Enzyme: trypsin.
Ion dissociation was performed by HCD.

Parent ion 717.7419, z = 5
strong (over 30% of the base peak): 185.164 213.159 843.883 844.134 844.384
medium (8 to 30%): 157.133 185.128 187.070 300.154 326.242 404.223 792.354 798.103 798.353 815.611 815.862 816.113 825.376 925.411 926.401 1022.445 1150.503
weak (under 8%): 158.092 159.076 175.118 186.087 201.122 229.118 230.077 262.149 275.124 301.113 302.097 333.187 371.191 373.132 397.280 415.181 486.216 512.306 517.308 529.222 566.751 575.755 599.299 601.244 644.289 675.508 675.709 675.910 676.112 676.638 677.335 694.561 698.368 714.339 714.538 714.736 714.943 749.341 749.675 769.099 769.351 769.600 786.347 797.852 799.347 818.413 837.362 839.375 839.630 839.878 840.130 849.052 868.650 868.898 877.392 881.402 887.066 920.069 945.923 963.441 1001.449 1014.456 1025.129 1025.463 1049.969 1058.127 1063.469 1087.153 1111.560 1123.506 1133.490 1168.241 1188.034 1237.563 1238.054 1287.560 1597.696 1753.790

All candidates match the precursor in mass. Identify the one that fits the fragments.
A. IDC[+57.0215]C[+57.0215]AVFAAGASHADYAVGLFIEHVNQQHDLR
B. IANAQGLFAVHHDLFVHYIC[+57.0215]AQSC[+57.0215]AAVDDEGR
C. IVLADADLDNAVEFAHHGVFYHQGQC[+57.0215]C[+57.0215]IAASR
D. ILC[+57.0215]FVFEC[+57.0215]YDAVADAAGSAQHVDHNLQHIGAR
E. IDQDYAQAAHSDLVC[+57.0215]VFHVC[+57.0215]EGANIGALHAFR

The peptide is IVLADADLDNAVEFAHHGVFYHQGQC[+57.0215]C[+57.0215]IAASR (C). b and y ions matched: 3 for A, 3 for B, 39 for C, 1 for D and 4 for E.

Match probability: 0.99
Ion assignments:
- int. LA-CO, 157.133
- y1-NH3, 158.092
- int. AS, 159.076
- y1, 175.118
- int. LA, 185.128
- a2, 185.164
- int. NA, 186.087
- int. AD, 187.070
- int. DL-CO, 201.122
- b2, 213.159
- int. DL, 229.118
- int. DN, 230.077
- y2, 262.149
- int. HH, 275.124
- int. LAD, 300.154
- int. DNA, 301.113
- int. DAD, 302.097
- b3, 326.242
- y3, 333.187
- int. LADA, 371.191
- int. ADAD, 373.132
- b4, 397.280
- y4, 404.223
- int. DADL, 415.181
- b5, 512.306
- y5, 517.308
- y10-H2O 2+, 566.751
- y10 2+, 575.755
- y11 2+, 644.289
- y17 3+, 676.638
- y6, 677.335
- b7, 698.368
- prec-NH3 5+, 714.339
- prec-NH3 5+ iso1, 714.538
- prec-NH3 5+ iso2, 714.736
- prec-NH3 5+ iso3, 714.943
- y19 3+, 749.341
- y19 3+ iso1, 749.675
- y20 3+, 792.354
- y13 2+, 799.347
- y21 3+, 825.376
- y7, 837.362
- y14-H2O 2+, 839.878
- y22 3+, 849.052
- y15 2+, 877.392
- y23 3+, 887.066
- y24 3+, 925.411
- y16 2+, 945.923
- y26 3+, 1001.449
- y17 2+, 1014.456
- y9, 1022.445
- y27 3+, 1025.129
- y27 3+ iso1, 1025.463
- y18 2+, 1049.969
- y28 3+, 1063.469
- y29 3+, 1087.153
- b11, 1111.560
- y19 2+, 1123.506
- y10, 1150.503
- y20 2+, 1188.034
- y21 2+, 1237.563
- y21 2+ iso1, 1238.054
- y11, 1287.560
- y13, 1597.696
- y15, 1753.790